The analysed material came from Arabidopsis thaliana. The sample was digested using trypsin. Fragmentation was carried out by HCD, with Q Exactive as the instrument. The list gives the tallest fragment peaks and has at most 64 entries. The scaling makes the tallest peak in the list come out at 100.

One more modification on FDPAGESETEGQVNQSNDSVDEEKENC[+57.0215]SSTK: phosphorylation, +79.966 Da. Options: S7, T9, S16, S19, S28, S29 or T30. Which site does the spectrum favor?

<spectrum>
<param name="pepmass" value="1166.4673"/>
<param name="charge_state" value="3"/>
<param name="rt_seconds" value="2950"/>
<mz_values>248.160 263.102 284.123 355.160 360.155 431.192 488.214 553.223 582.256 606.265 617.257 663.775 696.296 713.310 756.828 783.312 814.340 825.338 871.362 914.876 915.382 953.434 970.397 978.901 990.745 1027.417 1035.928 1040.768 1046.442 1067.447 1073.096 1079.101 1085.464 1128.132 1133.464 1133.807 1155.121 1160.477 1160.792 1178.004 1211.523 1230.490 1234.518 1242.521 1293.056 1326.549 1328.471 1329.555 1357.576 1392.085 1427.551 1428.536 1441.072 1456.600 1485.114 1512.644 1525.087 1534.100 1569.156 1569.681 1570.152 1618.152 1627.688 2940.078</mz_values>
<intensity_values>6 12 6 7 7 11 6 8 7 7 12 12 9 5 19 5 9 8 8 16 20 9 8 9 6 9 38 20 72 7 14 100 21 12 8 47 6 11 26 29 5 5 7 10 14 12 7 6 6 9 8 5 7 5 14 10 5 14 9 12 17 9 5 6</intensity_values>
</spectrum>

What is seen for y23²⁺ at 1293.056 and y24²⁺ at 1357.576 fits S7 and does not fit T9. S7, not S16, is consistent with y18²⁺ at 1035.928, y19²⁺ at 1085.464 and y21²⁺ at 1178.004. y18²⁺ at 1035.928, y19²⁺ at 1085.464 and y21²⁺ at 1178.004 can be explained by S7 but not by S19. The site is S7: FDPAGES[+79.9663]ETEGQVNQSNDSVDEEKENC[+57.0215]SSTK.

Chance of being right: 98%
Fragment assignments: y2 = 248.16; b2 = 263.10; int DPA = 284.12; int PAGE = 355.16; b3 = 360.16; b4 = 431.19; b5 = 488.21; y5 = 582.26; y10²⁺ = 606.27; b6 = 617.26; y11²⁺ = 663.78; y6 = 696.30; y12²⁺ = 713.31; y13²⁺ = 756.83; y14²⁺ = 814.34; y7 = 825.34; y15²⁺ = 871.36; y16²⁺ = 914.88; y16²⁺+i = 915.38; y8 = 953.43; y17-NH3²⁺ = 970.40; y17²⁺ = 978.90; y18-NH3²⁺ = 1027.42; y18²⁺ = 1035.93; y29³⁺ = 1079.10; y19²⁺ = 1085.46; precursor-H3PO4³⁺ = 1133.81; precursor-NH3³⁺ = 1160.79; y21²⁺ = 1178.00; y10 = 1211.52; b12-H3PO4 = 1230.49; y22²⁺ = 1242.52; y23²⁺ = 1293.06; y11 = 1326.55; b12 = 1328.47; b13-H3PO4 = 1329.56; y24²⁺ = 1357.58; y25-H3PO4²⁺ = 1392.09; b13 = 1427.55; y25²⁺ = 1441.07; y26-H3PO4²⁺ = 1456.60; y27-H3PO4²⁺ = 1485.11; y13 = 1512.64; y27-H2O²⁺ = 1525.09; y27²⁺ = 1534.10; y29-H3PO4²⁺ = 1569.16; y29²⁺ = 1618.15; y14 = 1627.69